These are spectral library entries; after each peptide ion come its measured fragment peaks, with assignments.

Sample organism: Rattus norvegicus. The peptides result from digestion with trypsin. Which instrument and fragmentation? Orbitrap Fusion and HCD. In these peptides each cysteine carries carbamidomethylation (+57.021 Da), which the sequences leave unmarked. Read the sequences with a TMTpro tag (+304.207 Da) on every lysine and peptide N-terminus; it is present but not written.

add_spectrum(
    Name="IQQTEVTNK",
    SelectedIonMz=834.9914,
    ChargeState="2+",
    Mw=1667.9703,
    mass_to_charge=[155.082,173.502,175.119,230.114,230.170,232.177,233.180,248.194,304.211,305.215,323.225,327.167,348.257,362.236,376.252,384.188,388.288,390.304,418.299,419.257,420.242,424.288,442.274,451.320,452.283,463.284,465.728,475.319,507.274,509.304,541.785,546.357,548.373,550.298,562.352,565.363,570.332,605.814,661.420,663.379,666.410,674.416,685.900,704.390,706.442,764.484,765.479,775.464,790.462,876.512,886.497,894.521,904.506,964.526,995.568,1003.574,1009.548,1104.621,1122.594,1234.658,1251.686,1508.840,1511.852,1512.852],
    h=[0.08,0.30,0.08,0.08,0.77,0.13,0.34,0.10,0.09,0.98,0.14,0.12,0.12,0.12,0.17,0.20,0.30,0.50,1.00,0.07,0.17,0.37,0.10,0.66,0.98,0.15,0.09,0.07,0.07,0.63,0.18,0.34,0.36,0.07,0.13,0.36,0.23,0.12,0.14,0.34,0.41,0.26,0.15,0.08,0.12,0.23,0.26,0.18,0.08,0.11,0.10,0.13,0.42,0.11,0.12,0.24,0.08,0.11,0.08,0.07,0.14,0.23,0.14,0.22],
    label=["","","","","","","","","","cleaved tag","","","","","","","","a1","b1","","","","","y1","","","","","","","","b2","","","","y2","","","","","y3","b3","","","","","y4","b4","","y5-18","b5-18","y5","b5","","y6","b6","","b7","","y8-17","y8","","",""]
)
Probability: 99%